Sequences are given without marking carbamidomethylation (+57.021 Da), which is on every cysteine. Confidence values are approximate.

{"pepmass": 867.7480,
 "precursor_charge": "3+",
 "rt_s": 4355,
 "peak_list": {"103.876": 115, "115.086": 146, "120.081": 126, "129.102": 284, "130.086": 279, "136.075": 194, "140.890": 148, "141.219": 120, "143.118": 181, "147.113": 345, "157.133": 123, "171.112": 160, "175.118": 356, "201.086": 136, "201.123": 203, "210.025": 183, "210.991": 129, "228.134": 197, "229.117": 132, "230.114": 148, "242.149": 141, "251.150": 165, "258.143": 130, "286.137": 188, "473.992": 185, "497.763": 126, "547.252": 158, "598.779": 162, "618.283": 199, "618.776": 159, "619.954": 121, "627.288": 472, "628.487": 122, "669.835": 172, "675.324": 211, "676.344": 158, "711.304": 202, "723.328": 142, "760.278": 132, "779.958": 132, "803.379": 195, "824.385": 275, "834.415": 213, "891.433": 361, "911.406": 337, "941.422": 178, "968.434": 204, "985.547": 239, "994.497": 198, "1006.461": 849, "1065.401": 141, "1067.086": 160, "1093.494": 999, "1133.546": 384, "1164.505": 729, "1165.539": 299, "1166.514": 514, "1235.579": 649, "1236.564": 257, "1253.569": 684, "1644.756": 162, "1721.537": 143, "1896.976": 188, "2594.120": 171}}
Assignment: LHSNSGDLSGLDGLAASN[Deamidated]GSAEEATVK (very strong)
PTMs: deamidation on N18
Calculated monoisotopic mass: 2600.2202 Da
Precursor error: +0.8 ppm
Bond coverage: 14 of 26
Species: Marchantia polymorpha
Precursor neutral mass: 2600.222 Da
Order taken from the database: L1-H2, S3-D7, L11-D12, S20-A21, E22-V26
What each peak is:
ion	m/z
y1-H2O+	129.102
y1-NH3+	130.086
internal GL-CO	143.118
y1+	147.113
internal GL	171.112
internal AE	201.086
y4-NH3++	201.123
internal DL	229.117
internal AAS	230.114
internal GLA	242.149
b2+	251.150
internal LSG	258.143
internal GDL	286.137
y11++	547.252
b12++	598.779
y13++	618.283
b13-NH3++	618.776
b13++	627.288
b14-NH3++	675.324
y6+	676.344
b7+	711.304
b8+	824.385
y8+	834.415
y9+	891.433
b9+	911.406
b10+	968.434
y10+	1006.461
y11+	1093.494
y13+	1235.579
b13-NH3+	1236.564
b13+	1253.569

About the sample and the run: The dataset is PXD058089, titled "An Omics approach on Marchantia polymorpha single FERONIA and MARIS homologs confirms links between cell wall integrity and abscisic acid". Sample: Marchantia polymorpha. The sample: run type: fraction series; material: thallus with rhizoids; pooled conditions: Tak-1, Tak-2, Mpfer-1, Mpmri-1; extract: strong cation exchange fractionation; fraction: SCX fraction 5. The peptides come from proteins digested with trypsin. Spectra from Q Exactive Plus, fragmentation method HCD.